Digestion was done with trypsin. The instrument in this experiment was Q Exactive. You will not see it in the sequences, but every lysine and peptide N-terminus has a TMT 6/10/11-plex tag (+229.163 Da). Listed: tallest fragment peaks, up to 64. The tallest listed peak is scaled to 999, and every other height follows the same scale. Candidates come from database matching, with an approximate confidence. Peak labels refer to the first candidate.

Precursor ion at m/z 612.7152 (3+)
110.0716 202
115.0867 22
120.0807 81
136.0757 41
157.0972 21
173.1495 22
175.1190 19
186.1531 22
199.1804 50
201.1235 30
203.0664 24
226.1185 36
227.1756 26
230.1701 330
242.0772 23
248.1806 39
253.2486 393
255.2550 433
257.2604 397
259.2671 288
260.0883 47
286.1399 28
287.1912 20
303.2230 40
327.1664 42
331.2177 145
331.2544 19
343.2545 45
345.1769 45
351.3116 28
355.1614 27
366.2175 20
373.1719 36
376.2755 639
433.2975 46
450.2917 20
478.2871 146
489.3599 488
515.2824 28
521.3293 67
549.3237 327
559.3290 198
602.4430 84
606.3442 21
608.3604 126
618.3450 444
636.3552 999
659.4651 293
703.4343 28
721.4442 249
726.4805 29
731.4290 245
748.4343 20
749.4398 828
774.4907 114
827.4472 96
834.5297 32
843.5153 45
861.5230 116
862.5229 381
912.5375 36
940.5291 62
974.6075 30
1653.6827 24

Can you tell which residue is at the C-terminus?
K, lysine.

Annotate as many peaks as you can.
636.3552  b4
749.4398  b5
376.2755  y1
489.3599  y2
618.3450  b4-H2O
862.5229  b6
230.1701  cleaved tag
549.3237  b3
659.4651  y4
721.4442  a5
731.4290  b5-H2O
478.2871  b2
331.2177  b1
608.3604  a4
861.5230  y6
774.4907  y5
602.4430  y3
120.0807  imm F
521.3293  a3
199.1804  internal-LI-CO
260.0883  internal-SN[Deamidated]G
843.5153  y6-H2O
303.2230  a1
373.1719  internal-LSN[Deamidated]G
834.5297  a6
201.1235  internal-SL
974.6075  y7
286.1399  internal-N[Deamidated]GL
227.1756  internal-LI
203.0664  internal-SN[Deamidated]
242.0772  internal-SN[Deamidated]G-H2O
450.2917  a2

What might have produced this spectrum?
#1 TFASLILSN[Deamidated]GLIK 0.99

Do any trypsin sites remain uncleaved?
None were missed.